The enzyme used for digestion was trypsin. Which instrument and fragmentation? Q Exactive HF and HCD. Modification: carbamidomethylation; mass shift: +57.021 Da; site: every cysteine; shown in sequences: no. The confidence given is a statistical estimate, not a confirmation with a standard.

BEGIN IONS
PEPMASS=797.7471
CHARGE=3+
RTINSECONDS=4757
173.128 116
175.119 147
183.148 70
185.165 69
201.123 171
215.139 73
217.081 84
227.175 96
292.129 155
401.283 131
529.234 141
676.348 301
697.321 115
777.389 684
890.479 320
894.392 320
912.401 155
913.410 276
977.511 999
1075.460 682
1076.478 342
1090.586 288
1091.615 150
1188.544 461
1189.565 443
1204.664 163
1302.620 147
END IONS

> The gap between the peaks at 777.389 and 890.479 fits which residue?
For a gap of 113.090, the match is leucine or isoleucine (L/I), with residue mass 113.084.

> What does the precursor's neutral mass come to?
2390.219 Da = 3 × (m/z − 1.00728).

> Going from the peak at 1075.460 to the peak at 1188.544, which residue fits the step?
That is a gap of 113.084, so it matches leucine or isoleucine (L/I) (residue mass 113.084).

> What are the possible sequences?
1. HLDQTTDTYLLLSLTCDLLR (high, 99%)

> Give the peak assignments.
173.128 = internal-LS-CO, 175.119 = y1, 201.123 = internal-LS, 215.139 = internal-LT, 217.081 = internal-TD, 227.175 = internal-LL, 401.283 = y3, 529.234 = b9-H2O^2+, 676.348 = y5, 777.389 = y6, 890.479 = y7, 894.392 = b8-H2O, 912.401 = b8, 977.511 = y8, 1075.460 = b9, 1090.586 = y9, 1188.544 = b10

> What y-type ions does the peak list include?
y1, y3, y5, y6, y7, y8 and y9.